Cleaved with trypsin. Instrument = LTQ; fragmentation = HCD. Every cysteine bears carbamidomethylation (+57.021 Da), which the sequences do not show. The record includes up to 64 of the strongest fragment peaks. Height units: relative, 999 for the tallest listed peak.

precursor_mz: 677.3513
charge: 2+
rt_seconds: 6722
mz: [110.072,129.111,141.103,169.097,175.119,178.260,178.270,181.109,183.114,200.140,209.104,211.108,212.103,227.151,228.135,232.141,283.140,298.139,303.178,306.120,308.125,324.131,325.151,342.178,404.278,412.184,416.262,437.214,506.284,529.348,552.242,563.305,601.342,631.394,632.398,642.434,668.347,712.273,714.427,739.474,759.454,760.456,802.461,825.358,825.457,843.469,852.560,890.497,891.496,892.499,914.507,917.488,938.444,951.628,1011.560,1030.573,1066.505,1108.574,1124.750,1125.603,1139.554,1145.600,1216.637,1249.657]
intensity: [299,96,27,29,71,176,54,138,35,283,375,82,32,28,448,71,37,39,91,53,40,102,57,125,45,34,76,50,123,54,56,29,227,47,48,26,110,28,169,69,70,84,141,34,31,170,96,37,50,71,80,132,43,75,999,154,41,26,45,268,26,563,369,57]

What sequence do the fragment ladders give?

At charge 2+, a precursor m/z of 677.3513 gives a neutral mass of 1352.688 Da.

y series, read from the C-terminus, starting from water plus a proton (19.018):
y1 175.119: +156.101 = R
y2 232.141: +57.022 = G
y3 303.178: +71.037 = A
y4 416.262: +113.084 = L/I
y5 529.348: +113.086 = L/I
y6 642.434: +113.086 = L/I
y7 802.461: +160.027 = C(+57.02)
y8 917.488: +115.027 = D
y9 1030.573: +113.085 = L/I
y10 1145.600: +115.027 = D
y11 1216.637: +71.037 = A
Spacing between the final y ion and MH+: 137.06 = H

b ions, from the N-terminus, starting at a proton (1.007):
b2 209.104: +208.097 = perhaps A + H (order unknown)
b3 324.131: +115.027 = D
b4 437.214: +113.083 = L/I
b5 552.242: +115.028 = D
b6 712.273: +160.031 = C(+57.02)
b7 825.358: +113.085 = L/I
b8 938.444: +113.086 = L/I

The peptide that matches is HADLDCILLAGR, with a calculated mass of 1352.687 Da. The masses do not tell L from I, so that choice is not read from the ladders.

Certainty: 0.99
What each peak is: {"110.07": "imm H", "175.12": "y1", "181.11": "a2", "209.10": "b2", "232.14": "y2", "303.18": "y3", "306.12": "b3-H2O", "324.13": "b3", "416.26": "y4", "437.21": "b4", "529.35": "y5", "552.24": "b5", "642.43": "y6", "668.35": "p-H2O++", "712.27": "b6", "802.46": "y7", "825.36": "b7", "917.49": "y8", "938.44": "b8", "1030.57": "y9", "1145.60": "y10", "1216.64": "y11"}